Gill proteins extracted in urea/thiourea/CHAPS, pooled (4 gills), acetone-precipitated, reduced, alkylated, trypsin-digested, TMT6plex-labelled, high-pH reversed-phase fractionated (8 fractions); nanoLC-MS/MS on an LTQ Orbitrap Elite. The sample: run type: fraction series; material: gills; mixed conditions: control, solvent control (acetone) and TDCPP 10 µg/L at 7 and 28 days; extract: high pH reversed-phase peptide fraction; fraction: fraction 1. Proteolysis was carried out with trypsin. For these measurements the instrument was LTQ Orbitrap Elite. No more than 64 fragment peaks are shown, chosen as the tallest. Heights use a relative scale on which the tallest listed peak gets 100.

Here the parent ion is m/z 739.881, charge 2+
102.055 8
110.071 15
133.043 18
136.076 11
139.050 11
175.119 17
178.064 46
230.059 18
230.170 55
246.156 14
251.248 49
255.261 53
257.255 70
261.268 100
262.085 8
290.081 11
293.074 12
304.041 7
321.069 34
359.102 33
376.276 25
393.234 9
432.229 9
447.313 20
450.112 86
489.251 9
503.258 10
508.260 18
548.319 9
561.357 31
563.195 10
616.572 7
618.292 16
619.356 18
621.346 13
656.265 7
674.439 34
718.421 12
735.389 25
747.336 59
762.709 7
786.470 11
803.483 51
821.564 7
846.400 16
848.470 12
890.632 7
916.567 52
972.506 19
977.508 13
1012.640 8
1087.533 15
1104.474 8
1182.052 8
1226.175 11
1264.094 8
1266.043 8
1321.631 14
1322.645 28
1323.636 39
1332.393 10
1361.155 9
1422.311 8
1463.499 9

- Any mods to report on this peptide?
  Yes. Present: carbamidomethylation on C1, carbamidomethylation on C2 and a TMT 6/10/11-plex tag on K10.

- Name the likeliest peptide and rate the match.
  1. C[Carbamidomethyl]C[Carbamidomethyl]EIIELNAK[TMT6plex] (confidence 0.99)

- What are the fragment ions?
  y1 at 376.276; y2 at 447.313; y3 at 561.357; y4 at 674.439; y5 at 803.483; y6 at 916.567; b2 at 321.069; b3 at 450.112; b4 at 563.195; a1 at 133.043; a2 at 293.074; imm E at 102.055; intact tag at 230.170

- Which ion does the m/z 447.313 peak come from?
  m/z 447.313, ion y2, the last 2 residues (AK), charge 1+.

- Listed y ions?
  y1, y2, y3, y4, y5 and y6.

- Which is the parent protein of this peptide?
  Mitochondria-eating protein (MGAL_10B062351, A0A8B6E895), residues 40 to 49.